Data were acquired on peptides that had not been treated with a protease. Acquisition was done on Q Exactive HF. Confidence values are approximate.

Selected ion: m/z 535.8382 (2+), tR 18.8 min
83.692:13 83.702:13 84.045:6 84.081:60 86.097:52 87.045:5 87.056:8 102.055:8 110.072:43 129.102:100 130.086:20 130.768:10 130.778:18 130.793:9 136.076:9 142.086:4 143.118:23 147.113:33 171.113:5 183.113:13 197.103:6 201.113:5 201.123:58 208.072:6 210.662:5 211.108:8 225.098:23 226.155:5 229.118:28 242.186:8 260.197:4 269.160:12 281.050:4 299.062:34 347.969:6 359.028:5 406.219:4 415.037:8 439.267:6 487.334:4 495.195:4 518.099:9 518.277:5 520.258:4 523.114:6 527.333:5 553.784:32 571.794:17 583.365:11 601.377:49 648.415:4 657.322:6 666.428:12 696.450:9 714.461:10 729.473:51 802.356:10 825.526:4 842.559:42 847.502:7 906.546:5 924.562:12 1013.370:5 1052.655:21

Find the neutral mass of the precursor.
1069.662 Da, i.e. (m/z − 1.00728) × 2.

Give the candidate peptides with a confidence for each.
1. EVLKNRAIK	0.99

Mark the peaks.
147.11,y1
260.20,y2
487.33,y4
601.38,y5
729.47,y6
842.56,y7
229.12,b2
924.56,b8
129.10,y1-18
130.09,y1-17
242.19,y2-18
825.53,y7-17
211.11,b2-18
906.55,b8-18
102.06,a1
201.12,a2
84.05,imm(E-18)
84.08,imm(K-17)
86.10,imm(L/I)
87.06,imm(N)

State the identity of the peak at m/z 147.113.
That's y1 at m/z 147.113, in other words the last residue (K), charge 1+.

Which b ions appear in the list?
b2 and b8.

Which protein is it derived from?
Nuclear pore complex protein Nup50 (NUP50, Q9UKX7), residues 33 to 41.